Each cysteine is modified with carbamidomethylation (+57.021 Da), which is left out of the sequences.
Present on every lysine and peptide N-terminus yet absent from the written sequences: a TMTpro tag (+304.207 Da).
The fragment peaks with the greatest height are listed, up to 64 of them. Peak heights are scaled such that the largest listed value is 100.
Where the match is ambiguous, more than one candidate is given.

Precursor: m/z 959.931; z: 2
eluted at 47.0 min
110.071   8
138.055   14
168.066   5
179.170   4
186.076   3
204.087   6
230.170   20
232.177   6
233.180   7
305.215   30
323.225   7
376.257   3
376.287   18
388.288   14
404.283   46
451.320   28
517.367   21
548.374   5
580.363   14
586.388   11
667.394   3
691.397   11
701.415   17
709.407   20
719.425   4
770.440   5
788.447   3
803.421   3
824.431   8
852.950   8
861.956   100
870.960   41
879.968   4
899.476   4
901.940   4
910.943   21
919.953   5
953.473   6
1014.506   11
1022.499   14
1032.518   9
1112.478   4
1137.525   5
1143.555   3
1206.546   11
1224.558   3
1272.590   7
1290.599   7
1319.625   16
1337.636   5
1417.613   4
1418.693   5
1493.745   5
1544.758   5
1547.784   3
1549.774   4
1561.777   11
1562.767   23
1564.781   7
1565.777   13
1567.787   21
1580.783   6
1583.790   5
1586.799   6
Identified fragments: 451.32 = y1, 580.36 = y2, 709.41 = y3, 824.43 = y4, 953.47 = y5, 404.28 = b1, 517.37 = b2, 691.40 = y3-18, 1022.50 = y6-98, 1137.53 = y7-98, 1417.61 = y9-98, 586.39 = b3-98, 701.42 = b4-98, 1112.48 = b7-98, 376.29 = a1, 910.94 = prec-98^2, 305.22 = tag ion
Best candidate: VLS[Phospho]DS[Phospho]EDEEK (confidence 0.99)
Explained intensity: 37%
Backbone bonds with an ion: 7 of 9
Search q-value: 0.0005
Precursor neutral mass: 1917.847 Da
Order taken from the database: S3-S5

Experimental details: Sample from Homo sapiens. The sample: strain: HEC-50B; material: cells; time: 12 days culture; extract: phosphopeptides (Fe-NTA enrichment); mixed conditions: wild type and MAPK14 knockout, 2D monolayer and 3D spheroid; fraction: 4. Proteins were subjected to digestion with trypsin. Note that the data were acquired on Orbitrap Exploris 480 with HCD fragmentation.